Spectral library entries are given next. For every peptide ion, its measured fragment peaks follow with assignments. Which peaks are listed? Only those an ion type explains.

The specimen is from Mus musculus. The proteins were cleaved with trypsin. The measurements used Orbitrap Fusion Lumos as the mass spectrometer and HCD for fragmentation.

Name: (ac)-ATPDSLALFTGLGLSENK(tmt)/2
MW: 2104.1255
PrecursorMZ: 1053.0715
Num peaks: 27
213.0872 35 PD internal
230.1703 69 whole tag
282.1088 71 PDS-H2O internal
300.1193 64 PDS internal
376.2763 49 y1
409.1724 16 b4-H2O
413.2035 17 PDSL internal
484.2411 44 PDSLA internal
490.3194 53 y2
496.2047 52 b5-H2O
514.2151 31 b5
597.3255 14 PDSLAL internal
609.2887 69 b6-H2O
619.3621 31 y3
627.2995 29 b6
680.3255 16 b7-H2O
698.3362 47 b7
706.3945 89 y4
819.4787 35 y5
876.4994 100 y6
989.5839 21 y7
1046.6052 56 y8
1147.6526 48 y9
1148.6556 54 y9 isotope
1294.7220 35 y10
1295.7246 53 y10 isotope
1407.8047 13 y11
Conf.: 99%